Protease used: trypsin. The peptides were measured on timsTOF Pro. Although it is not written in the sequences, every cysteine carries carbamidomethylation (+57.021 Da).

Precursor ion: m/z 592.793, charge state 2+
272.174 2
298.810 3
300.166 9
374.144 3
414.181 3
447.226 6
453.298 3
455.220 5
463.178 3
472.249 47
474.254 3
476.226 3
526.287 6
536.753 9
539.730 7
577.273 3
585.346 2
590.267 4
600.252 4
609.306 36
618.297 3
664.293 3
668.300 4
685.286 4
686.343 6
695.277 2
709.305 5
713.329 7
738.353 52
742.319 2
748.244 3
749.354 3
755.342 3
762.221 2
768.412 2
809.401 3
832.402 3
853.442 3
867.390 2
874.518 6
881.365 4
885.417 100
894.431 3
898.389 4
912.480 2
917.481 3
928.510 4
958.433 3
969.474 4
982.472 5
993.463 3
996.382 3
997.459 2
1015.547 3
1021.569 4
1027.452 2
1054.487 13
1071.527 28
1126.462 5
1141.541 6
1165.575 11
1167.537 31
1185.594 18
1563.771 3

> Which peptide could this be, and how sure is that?
LWFEHPAER (secure, 98%)

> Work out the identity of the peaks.
y7	885.417
y6	738.353
y4	472.249
y5	609.306
y8-NH3	1054.487
b2	300.166
b5	713.329
y4-NH3	455.220
internal WFEH	600.252
a2	272.174
y7-H2O	867.390

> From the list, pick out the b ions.
b2 and b5.

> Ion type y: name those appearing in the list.
y4, y5, y6 and y7.